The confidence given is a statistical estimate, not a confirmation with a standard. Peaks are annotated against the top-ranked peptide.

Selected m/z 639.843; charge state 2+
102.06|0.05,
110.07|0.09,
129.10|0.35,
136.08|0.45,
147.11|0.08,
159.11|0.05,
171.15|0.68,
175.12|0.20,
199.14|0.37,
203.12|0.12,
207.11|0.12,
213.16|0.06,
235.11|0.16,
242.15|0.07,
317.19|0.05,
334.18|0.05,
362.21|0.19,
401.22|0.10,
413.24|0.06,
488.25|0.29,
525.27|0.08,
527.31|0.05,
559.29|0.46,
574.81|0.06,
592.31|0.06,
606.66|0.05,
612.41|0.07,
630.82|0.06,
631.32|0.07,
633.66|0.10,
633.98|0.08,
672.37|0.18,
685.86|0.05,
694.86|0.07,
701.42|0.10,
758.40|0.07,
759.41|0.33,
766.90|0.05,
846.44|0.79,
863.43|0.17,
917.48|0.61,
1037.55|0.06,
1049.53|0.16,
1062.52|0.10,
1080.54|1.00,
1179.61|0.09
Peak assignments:
| m/z | ion |
|---|---|
| 102.06 | Imm-E |
| 136.08 | Imm-Y |
| 171.15 | a2 |
| 175.12 | y1 |
| 199.14 | b2 |
| 207.11 | internal YA-CO |
| 235.11 | internal YA |
| 334.18 | internal VYA |
| 362.21 | b3 |
| 401.22 | y3 |
| 488.25 | y4 |
| 559.29 | y5 |
| 631.32 | precursor-NH3++ |
| 672.37 | y6 |
| 759.41 | y7 |
| 846.44 | y8 |
| 917.48 | y9 |
| 1062.52 | y10-H2O |
| 1080.54 | y10 |
| 1179.61 | y11 |
Assignment: VVYASSLASPER, very strong, 99%
Modifications: none
Intensity explained: 74%
Cleavages seen: 10 of 11
Protein: Phosphoprotein phosphatase (DEACI_0836, A0A8S0Y458)
Location: 81-92
Protein's organism: Acididesulfobacillus acetoxydans

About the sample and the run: organism=Acididesulfobacillus acetoxydans. Experimental condition: strain: DSM 29876; material: cells; medium: anoxic basal medium with glycerol and yeast extract; time: mid-exponential phase; treatment: nitrate as electron acceptor (20 mM nitrate). The digestion used trypsin. For these measurements the instrument was Orbitrap Exploris 480 and fragmentation was done by HCD.